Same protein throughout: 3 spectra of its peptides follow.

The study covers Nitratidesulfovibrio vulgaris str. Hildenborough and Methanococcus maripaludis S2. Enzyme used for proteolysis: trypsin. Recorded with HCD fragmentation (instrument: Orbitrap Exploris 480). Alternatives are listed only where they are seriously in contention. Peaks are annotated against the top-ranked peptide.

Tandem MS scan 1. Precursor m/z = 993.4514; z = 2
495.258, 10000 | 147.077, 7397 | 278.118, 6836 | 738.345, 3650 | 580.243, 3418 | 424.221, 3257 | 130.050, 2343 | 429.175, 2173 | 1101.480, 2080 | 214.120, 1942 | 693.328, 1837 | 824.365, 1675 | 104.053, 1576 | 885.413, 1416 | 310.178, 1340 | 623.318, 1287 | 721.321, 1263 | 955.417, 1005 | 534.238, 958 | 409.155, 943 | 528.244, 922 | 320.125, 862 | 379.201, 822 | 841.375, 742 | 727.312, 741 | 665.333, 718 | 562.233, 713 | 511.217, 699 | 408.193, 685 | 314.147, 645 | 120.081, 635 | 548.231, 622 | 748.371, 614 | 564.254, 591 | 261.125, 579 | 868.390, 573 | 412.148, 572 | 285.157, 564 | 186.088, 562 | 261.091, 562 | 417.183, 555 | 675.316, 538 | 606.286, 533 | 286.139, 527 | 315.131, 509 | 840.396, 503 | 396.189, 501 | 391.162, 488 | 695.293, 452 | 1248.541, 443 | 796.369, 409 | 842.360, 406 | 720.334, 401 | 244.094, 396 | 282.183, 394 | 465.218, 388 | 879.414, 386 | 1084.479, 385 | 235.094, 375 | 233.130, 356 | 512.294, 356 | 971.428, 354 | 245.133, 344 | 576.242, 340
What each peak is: 147.077 -> y1 | 278.118 -> y2 | 409.155 -> y3 | 1101.480 -> y9 | 1248.541 -> y10 | 310.178 -> b3 | 424.221 -> b4 | 495.258 -> b5 | 623.318 -> b6 | 738.345 -> b7 | 885.413 -> b8 | 130.050 -> y1-NH3 | 261.091 -> y2-NH3 | 606.286 -> b6-NH3 | 720.334 -> b7-H2O | 721.321 -> b7-NH3 | 868.390 -> b8-NH3 | 282.183 -> a3 | 186.088 -> int NA | 214.120 -> int VN | 233.130 -> int PY-CO | 244.094 -> int QD | 245.133 -> int LM | 261.125 -> int PY | 285.157 -> int VNA | 286.139 -> int GDL | 314.147 -> int NAQ | 315.131 -> int AQD | 320.125 -> int FGD | 391.162 -> int QDF | 408.193 -> int FPY | 417.183 -> int GDLM | 429.175 -> int NAQD | 465.218 -> int PYFG | 580.243 -> int PYFGD | 693.328 -> int PYFGDL | 104.053 -> imm(M) | 120.081 -> imm(F)
Top candidate: [Gln->pyro-Glu]-QVVNAQDFPYFGDLMMQ
Estimated confidence: confident, 99%
Also possible: none

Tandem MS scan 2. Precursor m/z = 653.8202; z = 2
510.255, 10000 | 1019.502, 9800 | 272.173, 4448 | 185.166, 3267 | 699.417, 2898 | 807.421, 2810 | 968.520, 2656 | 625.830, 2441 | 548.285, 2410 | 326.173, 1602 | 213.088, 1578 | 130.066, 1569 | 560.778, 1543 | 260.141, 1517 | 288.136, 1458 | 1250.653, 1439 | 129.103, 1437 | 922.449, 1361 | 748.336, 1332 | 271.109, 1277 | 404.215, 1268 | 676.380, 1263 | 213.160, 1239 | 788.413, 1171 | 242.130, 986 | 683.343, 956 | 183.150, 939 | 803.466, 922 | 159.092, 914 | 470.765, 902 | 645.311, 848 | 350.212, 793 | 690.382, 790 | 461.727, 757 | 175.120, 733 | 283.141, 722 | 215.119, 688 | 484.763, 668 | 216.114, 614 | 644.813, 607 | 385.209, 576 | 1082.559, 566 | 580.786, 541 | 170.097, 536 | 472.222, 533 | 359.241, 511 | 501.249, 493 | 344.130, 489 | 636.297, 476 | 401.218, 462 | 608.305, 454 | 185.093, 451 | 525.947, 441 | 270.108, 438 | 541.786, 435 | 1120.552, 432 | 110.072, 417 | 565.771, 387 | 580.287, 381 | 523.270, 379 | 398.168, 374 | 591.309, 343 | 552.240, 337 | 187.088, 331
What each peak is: 175.120 -> y1 | 272.173 -> y2 | 401.218 -> y3 | 548.285 -> y4 | 676.380 -> y5 | 807.421 -> y6 | 404.215 -> y6++ | 922.449 -> y7 | 461.727 -> y7++ | 1019.502 -> y8 | 510.255 -> y8++ | 1120.552 -> y9 | 560.778 -> y9++ | 288.136 -> b2 | 501.249 -> y8-H2O++ | 260.141 -> a2 | 644.813 -> parent-H2O++ | 645.311 -> parent-NH3++ | 185.093 -> int PD-CO | 213.088 -> int PD | 344.130 -> int PDM | 472.222 -> int PDMK | 748.336 -> int PDMKFE | 159.092 -> imm(W)
Top candidate: WTPDMKFEPR
Estimated confidence: confident, 99%
Also possible: none
Looks chimeric with: LVGDPIDPANPGDPKDALR [z=3] - 213.160 -> b2 | 359.241 -> y3 | 385.209 -> b4 | 699.417 -> y6 | 968.520 -> y9 | 1082.559 -> y10 | 1250.653 -> y12

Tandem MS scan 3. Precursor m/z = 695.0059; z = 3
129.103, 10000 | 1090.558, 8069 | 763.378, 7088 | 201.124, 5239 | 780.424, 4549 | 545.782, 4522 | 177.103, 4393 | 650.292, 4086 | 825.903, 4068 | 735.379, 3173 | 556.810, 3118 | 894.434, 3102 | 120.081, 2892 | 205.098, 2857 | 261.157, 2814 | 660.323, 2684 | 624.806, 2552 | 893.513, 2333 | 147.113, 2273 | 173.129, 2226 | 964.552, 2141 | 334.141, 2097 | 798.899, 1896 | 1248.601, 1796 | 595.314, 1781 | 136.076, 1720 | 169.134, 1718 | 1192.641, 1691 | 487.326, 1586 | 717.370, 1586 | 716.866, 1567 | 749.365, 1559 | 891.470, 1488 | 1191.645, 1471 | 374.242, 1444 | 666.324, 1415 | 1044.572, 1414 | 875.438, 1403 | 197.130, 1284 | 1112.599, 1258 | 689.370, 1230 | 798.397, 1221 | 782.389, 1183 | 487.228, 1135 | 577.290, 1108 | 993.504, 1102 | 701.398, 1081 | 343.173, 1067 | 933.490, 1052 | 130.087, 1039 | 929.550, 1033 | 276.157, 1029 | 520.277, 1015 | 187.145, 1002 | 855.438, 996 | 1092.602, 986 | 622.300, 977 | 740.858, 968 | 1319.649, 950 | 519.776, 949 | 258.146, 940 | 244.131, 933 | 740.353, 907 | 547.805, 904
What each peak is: 147.113 -> y1 | 276.157 -> y2 | 1248.601 -> y10 | 624.806 -> y10++ | 1319.649 -> y11 | 660.323 -> y11++ | 716.866 -> y12++ | 782.389 -> y13++ | 825.903 -> y14++ | 875.438 -> y15++ | 205.098 -> b2 | 334.141 -> b3 | 740.353 -> b13++ | 129.103 -> y1-H2O | 130.087 -> y1-NH3 | 258.146 -> y2-H2O | 177.103 -> a2 | 120.081 -> imm(F) | 136.076 -> imm(Y) | 717.370 -> y12++ M+1 | 740.858 -> b13++ M+1
Top candidate: GFEVSMIAPNNRYVNDEK
Estimated confidence: confident, 99%
Also possible: none
Looks chimeric with: RADGSYIKFDSNAAVLLNK [z=3] - 261.157 -> y2 | 343.173 -> b3 | 374.242 -> y3 | 487.228 -> b5 | 487.326 -> y4 | 650.292 -> b6 | 763.378 -> b7 | 891.470 -> b8 | 929.550 -> y9 | 1044.572 -> y10 | 1191.645 -> y11

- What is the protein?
  Oligopeptide/dipeptide ABC transporter, periplasmic oligopeptide/dipeptide-binding protein (DVU_0169, Q72FP4, Nitratidesulfovibrio vulgaris).

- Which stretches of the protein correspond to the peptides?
  WTPDMKFEPR (65-74), GFEVSMIAPNNRYVNDEK (354-371), QVVNAQDFPYFGDLMMQ (504-520).

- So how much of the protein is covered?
  45 of 520 residues, which is 9%.